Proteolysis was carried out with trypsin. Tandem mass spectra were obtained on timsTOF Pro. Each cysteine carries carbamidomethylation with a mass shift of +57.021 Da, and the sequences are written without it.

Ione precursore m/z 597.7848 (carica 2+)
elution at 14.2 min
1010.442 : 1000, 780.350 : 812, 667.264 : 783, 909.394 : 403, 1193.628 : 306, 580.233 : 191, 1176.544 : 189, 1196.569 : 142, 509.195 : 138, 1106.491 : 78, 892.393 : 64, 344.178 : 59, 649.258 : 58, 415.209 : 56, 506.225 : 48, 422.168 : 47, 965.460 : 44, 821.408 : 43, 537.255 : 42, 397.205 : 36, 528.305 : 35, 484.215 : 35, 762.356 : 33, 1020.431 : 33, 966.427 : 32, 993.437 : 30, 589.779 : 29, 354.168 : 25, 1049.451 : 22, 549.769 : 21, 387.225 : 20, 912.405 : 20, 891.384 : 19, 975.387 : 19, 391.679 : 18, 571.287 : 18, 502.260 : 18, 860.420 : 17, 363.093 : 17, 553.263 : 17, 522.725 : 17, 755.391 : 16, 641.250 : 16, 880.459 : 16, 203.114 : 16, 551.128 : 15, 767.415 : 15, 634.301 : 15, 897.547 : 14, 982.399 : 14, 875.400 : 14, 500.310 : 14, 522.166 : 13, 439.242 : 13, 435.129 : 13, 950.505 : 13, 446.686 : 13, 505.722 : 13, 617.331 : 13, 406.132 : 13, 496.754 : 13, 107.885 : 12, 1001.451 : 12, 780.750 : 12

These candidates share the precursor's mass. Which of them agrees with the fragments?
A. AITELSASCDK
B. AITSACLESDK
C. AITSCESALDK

A

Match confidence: very strong
Identified fragments: y9 at 1010.442, y7 at 780.350, y6 at 667.264, y8 at 909.394, y5 at 580.233, y4 at 509.195, y10-NH3 at 1106.491, int(ITE) at 344.178, y6-H2O at 649.258, b4 at 415.209, y3 at 422.168, b4-H2O at 397.205, b5 at 528.305, y7-H2O at 762.356, y8-H2O at 891.384, int(SCD) at 363.093, y10-H2O²⁺ at 553.263, b8-H2O at 755.391, y8-NH3²⁺ at 446.686, y9²⁺ at 505.722